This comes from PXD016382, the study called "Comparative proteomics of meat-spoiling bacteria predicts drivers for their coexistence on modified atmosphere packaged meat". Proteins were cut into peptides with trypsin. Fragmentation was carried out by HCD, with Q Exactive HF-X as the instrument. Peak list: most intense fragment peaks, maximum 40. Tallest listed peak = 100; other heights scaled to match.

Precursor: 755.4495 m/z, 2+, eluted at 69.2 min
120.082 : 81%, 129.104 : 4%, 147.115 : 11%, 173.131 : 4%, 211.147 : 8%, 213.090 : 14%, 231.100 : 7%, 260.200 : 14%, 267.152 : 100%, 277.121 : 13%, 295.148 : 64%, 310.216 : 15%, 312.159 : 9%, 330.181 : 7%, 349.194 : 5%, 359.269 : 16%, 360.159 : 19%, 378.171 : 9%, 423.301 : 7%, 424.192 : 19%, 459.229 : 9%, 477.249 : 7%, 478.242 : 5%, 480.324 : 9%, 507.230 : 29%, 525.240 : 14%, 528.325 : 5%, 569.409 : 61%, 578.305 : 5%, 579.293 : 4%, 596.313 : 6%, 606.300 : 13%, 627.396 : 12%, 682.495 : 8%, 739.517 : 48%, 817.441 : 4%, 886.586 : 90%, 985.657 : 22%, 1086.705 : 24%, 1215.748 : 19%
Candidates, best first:
  FFETVFGLPIVLK	99%
Molecular formula: C77H116N14O17
Mass error: +13.3 ppm
Explained intensity: 89%
Backbone bonds with an ion: 10 of 12
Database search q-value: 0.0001
Observed mass: 1508.884 Da
Matched peaks:
120.082 : 81% (imm F), 129.104 : 4% (y1-H2O), 147.115 : 11% (y1), 173.131 : 4% (?), 211.147 : 8% (internal LP), 213.090 : 14% (internal ET-H2O), 231.100 : 7% (internal ET), 260.200 : 14% (y2), 267.152 : 100% (a2), 277.121 : 13% (internal FE), 295.148 : 64% (b2), 310.216 : 15% (internal PIV), 312.159 : 9% (?), 330.181 : 7% (?), 349.194 : 5% (?), 359.269 : 16% (y3), 360.159 : 19% (internal FET-H2O), 378.171 : 9% (internal FET), 423.301 : 7% (internal LPIV), 424.192 : 19% (b3), 459.229 : 9% (?), 477.249 : 7% (?), 478.242 : 5% (?), 480.324 : 9% (?), 507.230 : 29% (b4-H2O), 525.240 : 14% (b4), 528.325 : 5% (?), 569.409 : 61% (y5), 578.305 : 5% (?), 579.293 : 4% (?), 596.313 : 6% (?), 606.300 : 13% (b5-H2O), 627.396 : 12% (?), 682.495 : 8% (y6), 739.517 : 48% (y7), 817.441 : 4% (?), 886.586 : 90% (y8), 985.657 : 22% (y9), 1086.705 : 24% (y10), 1215.748 : 19% (y11)